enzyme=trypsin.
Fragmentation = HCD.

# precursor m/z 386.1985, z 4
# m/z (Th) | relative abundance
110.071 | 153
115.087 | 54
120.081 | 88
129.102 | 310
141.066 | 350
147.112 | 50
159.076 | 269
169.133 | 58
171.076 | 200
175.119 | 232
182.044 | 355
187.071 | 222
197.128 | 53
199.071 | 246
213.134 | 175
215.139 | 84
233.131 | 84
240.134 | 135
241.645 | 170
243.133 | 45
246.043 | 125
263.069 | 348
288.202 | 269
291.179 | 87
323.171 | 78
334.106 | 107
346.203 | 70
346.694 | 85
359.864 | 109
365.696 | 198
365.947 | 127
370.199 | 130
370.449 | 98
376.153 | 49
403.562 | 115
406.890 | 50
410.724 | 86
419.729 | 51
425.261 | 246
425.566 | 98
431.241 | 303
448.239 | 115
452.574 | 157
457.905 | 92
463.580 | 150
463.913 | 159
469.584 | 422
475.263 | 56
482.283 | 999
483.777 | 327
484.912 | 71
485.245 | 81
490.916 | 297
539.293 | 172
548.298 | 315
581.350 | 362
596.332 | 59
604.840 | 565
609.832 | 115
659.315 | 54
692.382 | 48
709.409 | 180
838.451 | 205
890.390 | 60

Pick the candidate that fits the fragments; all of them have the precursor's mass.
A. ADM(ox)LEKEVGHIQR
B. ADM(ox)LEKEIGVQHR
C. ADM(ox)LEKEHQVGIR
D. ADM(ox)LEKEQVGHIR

D, peptide ADM(ox)LEKEQVGHIR. Matches among the b and y ions: 12 for A, 13 for B, 13 for C and 19 for D.

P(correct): 99%
Peak labels:
110.071 → imm H
159.076 → a2
175.119 → y1
187.071 → b2
213.134 → y3^2+
215.139 → int(LE-28)
233.131 → y4-17^2+
241.645 → y4^2+
243.133 → int(LE)
263.069 → int(DM(ox))
288.202 → y2
291.179 → y5^2+
334.106 → b3
346.694 → y6-17^2+
370.199 → precursor-64^4+
370.449 → precursor-64^4+ 13C
376.153 → int(DM(ox)L)
403.562 → y10^3+
410.724 → y7-18^2+
419.729 → y7^2+
425.261 → y3
452.574 → y11^3+
475.263 → y8-17^2+
482.283 → y4
483.777 → y8^2+
490.916 → y12^3+
539.293 → y9-18^2+
548.298 → y9^2+
581.350 → y5
596.332 → y10-17^2+
604.840 → y10^2+
692.382 → y6-17
709.409 → y6
838.451 → y7